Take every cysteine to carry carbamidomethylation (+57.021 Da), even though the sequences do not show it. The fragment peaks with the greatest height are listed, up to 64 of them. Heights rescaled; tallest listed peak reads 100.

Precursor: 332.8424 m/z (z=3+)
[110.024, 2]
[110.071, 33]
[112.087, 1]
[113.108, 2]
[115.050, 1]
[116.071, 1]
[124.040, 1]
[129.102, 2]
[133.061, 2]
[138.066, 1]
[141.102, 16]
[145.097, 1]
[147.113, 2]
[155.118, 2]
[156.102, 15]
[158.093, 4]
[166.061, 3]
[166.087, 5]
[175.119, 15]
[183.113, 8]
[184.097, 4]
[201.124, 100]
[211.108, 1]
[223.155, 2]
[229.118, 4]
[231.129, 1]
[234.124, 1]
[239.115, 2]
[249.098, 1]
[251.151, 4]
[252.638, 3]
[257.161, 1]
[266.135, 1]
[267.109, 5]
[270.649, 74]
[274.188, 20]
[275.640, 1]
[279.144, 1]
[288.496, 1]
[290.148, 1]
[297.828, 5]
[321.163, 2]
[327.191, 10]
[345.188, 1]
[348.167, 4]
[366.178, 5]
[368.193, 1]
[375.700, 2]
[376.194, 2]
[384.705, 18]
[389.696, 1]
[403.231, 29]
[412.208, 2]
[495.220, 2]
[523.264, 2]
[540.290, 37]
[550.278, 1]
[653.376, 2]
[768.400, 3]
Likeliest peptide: DIDIHEVR
Probability: 99%
PTMs: none; Formula: C42H69N13O15; Calculated monoisotopic mass: 995.5036 Da; Precursor error: +1.8 ppm; Share of listed intensity explained: 79%; Cleavages seen: 6 of 7; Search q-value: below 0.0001; Protein: Heterogeneous nuclear ribonucleoprotein U (HNRNPU, Q00839); Residues whose order the peaks leave open: D1-I2
Annotated peaks: a2 at 201.124, y4(2+) at 270.649, y4 at 540.290, imm. H at 110.071, y3 at 403.231, y2 at 274.188, y6(2+) at 384.705, y1 at 175.119, y5(2+) at 327.191, internal HE at 267.109, internal DIH at 366.178, b2 at 229.118, internal IH at 251.151, y1-NH3 at 158.093, y6 at 768.400, y4-NH3 at 523.264, y6-NH3(2+) at 376.194, y5 at 653.376, internal DIHE at 495.220, internal IH-CO at 223.155, y6-H2O(2+) at 375.700, internal HE-CO at 239.115, internal HE-H2O at 249.098, b2-H2O at 211.108, y2-NH3 at 257.161, imm. R-NH3 at 112.087

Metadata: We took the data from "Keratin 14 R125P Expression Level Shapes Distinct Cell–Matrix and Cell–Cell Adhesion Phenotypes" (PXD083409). The sample was obtained from Homo sapiens. Recorded for this sample: material: integrin adhesion complexes from keratinocytes; time: 72 h culture; extract: DTBP-crosslinked integrin adhesion complex isolation, in-gel trypsin digestion. Protein digestion was performed with trypsin. MS/MS acquired on Q Exactive HF.